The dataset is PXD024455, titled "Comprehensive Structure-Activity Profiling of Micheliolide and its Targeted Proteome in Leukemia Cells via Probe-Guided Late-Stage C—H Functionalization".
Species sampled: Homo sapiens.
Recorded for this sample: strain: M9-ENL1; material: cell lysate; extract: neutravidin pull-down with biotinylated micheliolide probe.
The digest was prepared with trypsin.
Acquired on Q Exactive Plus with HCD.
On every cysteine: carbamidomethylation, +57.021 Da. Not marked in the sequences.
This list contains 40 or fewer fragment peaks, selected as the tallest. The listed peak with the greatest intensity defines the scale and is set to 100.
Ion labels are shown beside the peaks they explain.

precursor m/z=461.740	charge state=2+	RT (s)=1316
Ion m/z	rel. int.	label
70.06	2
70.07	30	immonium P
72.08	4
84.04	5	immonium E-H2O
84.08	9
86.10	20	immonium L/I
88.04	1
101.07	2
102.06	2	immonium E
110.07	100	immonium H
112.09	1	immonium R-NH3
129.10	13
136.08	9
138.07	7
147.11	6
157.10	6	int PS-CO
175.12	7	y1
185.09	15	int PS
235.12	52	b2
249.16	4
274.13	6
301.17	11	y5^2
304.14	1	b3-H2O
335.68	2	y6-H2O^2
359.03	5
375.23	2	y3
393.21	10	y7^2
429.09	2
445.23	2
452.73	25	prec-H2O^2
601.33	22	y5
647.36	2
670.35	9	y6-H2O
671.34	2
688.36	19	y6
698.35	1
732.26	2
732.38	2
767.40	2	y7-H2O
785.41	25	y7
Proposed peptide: HPSPELSR - confident, 99%
Mods: none
Formula: C39H63N13O13
Calculated mass: 921.4668 Da
Explained intensity: 82%
Backbone bonds with an ion: 5 of 7
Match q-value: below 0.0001
Protein match: E3 ubiquitin-protein ligase MYCBP2 (MYCBP2, O75592)
Stretches of unproven order: P4-E5, L6-S7